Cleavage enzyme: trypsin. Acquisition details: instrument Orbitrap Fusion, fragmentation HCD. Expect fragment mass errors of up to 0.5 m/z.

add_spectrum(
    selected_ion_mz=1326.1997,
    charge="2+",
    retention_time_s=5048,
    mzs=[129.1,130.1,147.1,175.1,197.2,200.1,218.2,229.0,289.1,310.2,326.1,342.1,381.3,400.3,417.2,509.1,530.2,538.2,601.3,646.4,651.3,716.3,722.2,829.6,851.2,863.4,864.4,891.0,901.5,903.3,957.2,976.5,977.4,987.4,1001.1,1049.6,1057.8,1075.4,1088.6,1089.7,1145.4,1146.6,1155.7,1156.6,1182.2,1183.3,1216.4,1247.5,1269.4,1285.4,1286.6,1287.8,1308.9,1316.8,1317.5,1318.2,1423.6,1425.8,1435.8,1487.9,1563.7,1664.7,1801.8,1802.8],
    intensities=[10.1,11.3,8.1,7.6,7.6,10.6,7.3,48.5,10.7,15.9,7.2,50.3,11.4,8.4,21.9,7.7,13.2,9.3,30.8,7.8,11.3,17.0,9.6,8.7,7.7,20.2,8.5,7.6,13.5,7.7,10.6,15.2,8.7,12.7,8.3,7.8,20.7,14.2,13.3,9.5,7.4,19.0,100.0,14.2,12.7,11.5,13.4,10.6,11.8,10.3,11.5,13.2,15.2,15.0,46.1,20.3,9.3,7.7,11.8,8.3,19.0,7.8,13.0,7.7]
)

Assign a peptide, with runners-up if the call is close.
NNIPVIAQHTGADSASVIFDAIQAAK
Conf.: 0.99

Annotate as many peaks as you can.
y23++ = 1155.7; b3+ = 342.1; b2+ = 229.0; p-H2O++ = 1317.5; y6+ = 601.3; y4+ = 417.2; y21++ = 1057.8; y8+ = 863.4; y16+ = 1563.7; y23-H2O++ = 1146.6; y7+ = 716.3; y9+ = 976.5; y10+ = 1075.4; y18++ = 901.5; b10+ = 1088.6; y5+ = 530.2; y18+ = 1801.8; b9+ = 987.4; b23++ = 1182.2; y25++ = 1269.4; y14+ = 1435.8; b6+ = 651.3; y1-NH3+ = 130.1; y3+ = 289.1; y2-H2O+ = 200.1; y1-H2O+ = 129.1; b7+ = 722.2; b10+ 13C = 1089.7; b5+ = 538.2; y9+ 13C = 977.4; y8+ 13C = 864.4; y20++ = 1001.1; y1+ = 147.1; y17+ = 1664.7; y18+ 13C = 1802.8; b11+ = 1145.4; y2+ = 218.2

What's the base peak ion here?
The peak at m/z 1155.7 comes from y23++, that is, the last 23 residues (PVIAQHTGADSASVIFDAIQAAK), charge 2+.

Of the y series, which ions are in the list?
y1, y2, y3, y4, y5, y6, y7, y8, y9, y10, y14, y16, y17, y18, y20, y21, y23 and y25.